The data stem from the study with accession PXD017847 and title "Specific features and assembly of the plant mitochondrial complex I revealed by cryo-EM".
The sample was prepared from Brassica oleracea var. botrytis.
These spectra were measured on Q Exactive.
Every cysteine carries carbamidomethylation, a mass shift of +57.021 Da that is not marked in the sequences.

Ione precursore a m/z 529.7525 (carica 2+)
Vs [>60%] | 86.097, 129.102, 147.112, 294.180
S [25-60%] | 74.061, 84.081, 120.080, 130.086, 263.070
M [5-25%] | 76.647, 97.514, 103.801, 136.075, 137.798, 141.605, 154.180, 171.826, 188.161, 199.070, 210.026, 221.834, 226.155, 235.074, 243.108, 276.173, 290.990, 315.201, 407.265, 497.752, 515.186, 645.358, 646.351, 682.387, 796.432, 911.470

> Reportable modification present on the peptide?
Yes, record oxidation on M1.

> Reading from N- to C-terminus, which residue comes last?
K, lysine.

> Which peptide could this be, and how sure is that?
  M(+15.99)DNQFIFK: high, 99%

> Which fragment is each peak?
294.180 → y2
147.112 → y1
129.102 → y1-H2O
86.097 → immonium L/I
120.080 → immonium F
130.086 → y1-NH3
84.081 → immonium K-NH3
263.070 → b2
407.265 → y3
796.432 → y6
243.108 → internal NQ
199.070 → b2-CH4SO
682.387 → y5
497.752 → prec-CH4SO²⁺
276.173 → y2-H2O
235.074 → a2

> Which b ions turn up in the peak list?
b2.

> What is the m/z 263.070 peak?
That peak, m/z 263.070, is b2: the first 2 residues (MD), charge 1+.

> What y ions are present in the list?
y1, y2, y3, y5 and y6.